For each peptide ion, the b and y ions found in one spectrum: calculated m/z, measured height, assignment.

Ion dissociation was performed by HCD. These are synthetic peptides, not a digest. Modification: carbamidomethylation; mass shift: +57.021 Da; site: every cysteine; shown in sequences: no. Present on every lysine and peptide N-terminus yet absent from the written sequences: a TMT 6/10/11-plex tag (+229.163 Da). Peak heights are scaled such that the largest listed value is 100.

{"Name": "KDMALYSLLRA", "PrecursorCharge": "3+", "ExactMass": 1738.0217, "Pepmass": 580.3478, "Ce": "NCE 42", "mass": [1152.608,1037.581,906.541,904.533,835.504,722.420,702.455,690.902,634.360,590.844,559.356,509.312,472.324,452.770,417.251,359.240,351.731,294.218,246.156], "intensity": [5.0,17.0,5.0,4.0,13.0,15.0,6.0,3.0,35.0,29.0,11.0,55.0,8.0,41.0,22.0,3.0,100.0,6.0,4.0], "label": ["y10","y9","y8","b4","y7","y6","b2","b8(2+)","b7(2+)","b6(2+)","y5","b5(2+)","y4","b4(2+)","b3(2+)","y3","b2(2+)","b1(2+)","y2"]}

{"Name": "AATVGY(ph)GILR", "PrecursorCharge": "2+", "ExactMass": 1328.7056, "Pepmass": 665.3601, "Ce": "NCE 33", "mass": [1155.601,1042.517,1029.513,958.476,929.433,872.412,857.428,758.360,629.382,572.361,473.292,458.309,372.244,301.207,288.203,175.119], "intensity": [37.0,48.0,37.0,33.0,39.0,11.0,21.0,29.0,12.0,34.0,26.0,5.0,33.0,53.0,25.0,100.0], "label": ["b9","b8","y9","y8","b7","b6","y7","y6","b5","b4","b3","y4","b2","b1","y2","y1"]}

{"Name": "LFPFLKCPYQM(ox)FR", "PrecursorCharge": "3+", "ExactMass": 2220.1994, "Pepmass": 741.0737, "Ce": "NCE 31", "mass": [1374.686,1204.786,1024.051,1017.428,950.517,939.983,876.999,866.449,857.397,847.528,817.923,812.970,744.389,734.444,731.438,687.847,682.912,602.897,597.281,490.323,469.223,429.202,343.254,322.187,175.119], "intensity": [2.7,2.7,18.9,16.2,17.6,51.4,44.6,72.9,27.0,10.8,4.1,36.5,6.8,14.9,2.7,9.5,93.3,78.4,4.1,100.0,2.7,2.7,95.9,10.8,41.9], "label": ["y8","b6","b12(2+)","y7","b11(2+)","y12(2+)","b10(2+)","y11(2+)","y6","b5","y10(2+)","b9(2+)","y9(2+)","b4","b8(2+)","y8(2+)","b7(2+)","b6(2+)","y4","b2","y3","y6(2+)","b1","y2","y1"]}

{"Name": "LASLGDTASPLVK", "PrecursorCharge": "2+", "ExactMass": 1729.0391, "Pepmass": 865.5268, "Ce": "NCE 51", "mass": [1045.573,958.541,887.504,786.456,685.481,671.429,614.407,588.428,501.323,475.344,414.291,376.276,343.254], "intensity": [1.0,4.0,8.0,42.0,8.0,9.0,13.0,4.0,57.0,17.0,70.0,39.0,100.0], "label": ["b9","b8","b7","b6","y4","b5","b4","y3","b3","y2","b2","y1","b1"]}

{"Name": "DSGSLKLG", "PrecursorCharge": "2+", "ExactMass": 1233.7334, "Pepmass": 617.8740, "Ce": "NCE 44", "mass": [803.519,746.497,689.367,659.465,580.358,576.283,546.381,523.816,489.251,432.229,345.197], "intensity": [8.0,4.0,32.0,8.0,5.0,77.0,25.0,17.0,25.0,23.0,100.0], "label": ["y6","y5","b5","y4","b7(2+)","b4","y3","b6(2+)","b3","b2","b1"]}

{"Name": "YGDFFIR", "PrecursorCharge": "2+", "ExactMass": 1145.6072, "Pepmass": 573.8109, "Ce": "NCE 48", "mass": [859.419,754.388,712.350,582.340,565.282,450.255,435.271,393.234,288.203,175.119], "intensity": [2.0,2.0,16.0,24.0,100.0,8.0,4.0,9.0,6.0,60.0], "label": ["b5","y6","b4","y4","b3","b2","y3","b1","y2","y1"]}